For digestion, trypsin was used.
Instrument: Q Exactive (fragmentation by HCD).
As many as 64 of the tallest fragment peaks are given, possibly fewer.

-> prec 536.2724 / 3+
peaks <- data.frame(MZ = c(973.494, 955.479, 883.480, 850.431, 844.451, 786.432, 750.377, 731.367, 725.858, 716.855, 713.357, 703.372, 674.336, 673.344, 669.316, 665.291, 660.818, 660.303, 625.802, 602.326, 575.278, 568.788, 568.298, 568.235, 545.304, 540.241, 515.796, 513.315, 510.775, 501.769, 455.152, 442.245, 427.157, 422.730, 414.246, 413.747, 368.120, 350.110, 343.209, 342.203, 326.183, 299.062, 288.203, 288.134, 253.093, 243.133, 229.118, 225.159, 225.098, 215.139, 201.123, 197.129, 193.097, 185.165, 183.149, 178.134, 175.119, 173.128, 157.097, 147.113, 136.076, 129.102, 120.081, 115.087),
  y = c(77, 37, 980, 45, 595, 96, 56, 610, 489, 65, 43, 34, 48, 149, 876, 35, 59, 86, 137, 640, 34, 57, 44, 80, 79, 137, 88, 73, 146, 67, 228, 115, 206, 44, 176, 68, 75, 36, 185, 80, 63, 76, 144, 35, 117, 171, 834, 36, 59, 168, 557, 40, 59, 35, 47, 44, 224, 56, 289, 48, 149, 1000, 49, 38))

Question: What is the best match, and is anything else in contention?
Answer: GVISDDHPLC[Carbamidomethyl]VAPAR - 99%

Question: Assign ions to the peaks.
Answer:
175.119	y1
343.209	y3
414.246	y4
513.315	y5
673.344	y6
786.432	y7
883.480	y8
442.245	y8^2+
510.775	y9^2+
625.802	y11^2+
669.316	y12^2+
725.858	y13^2+
157.097	b2
716.855	b14^2+
326.183	y3-NH3
129.102	a2
173.128	int(IS-CO)
201.123	int(IS)
225.098	int(DH-CO)
253.093	int(DH)
368.120	int(DDH)
455.152	int(SDDH)

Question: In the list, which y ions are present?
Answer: y1, y3, y4, y5, y6, y7, y8, y9, y11, y12 and y13.

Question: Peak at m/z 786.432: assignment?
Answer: The ion observed at m/z 786.432 is y7. It represents the last 7 residues (LCVAPAR), charge 1+.

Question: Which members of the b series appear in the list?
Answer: b2 and b14.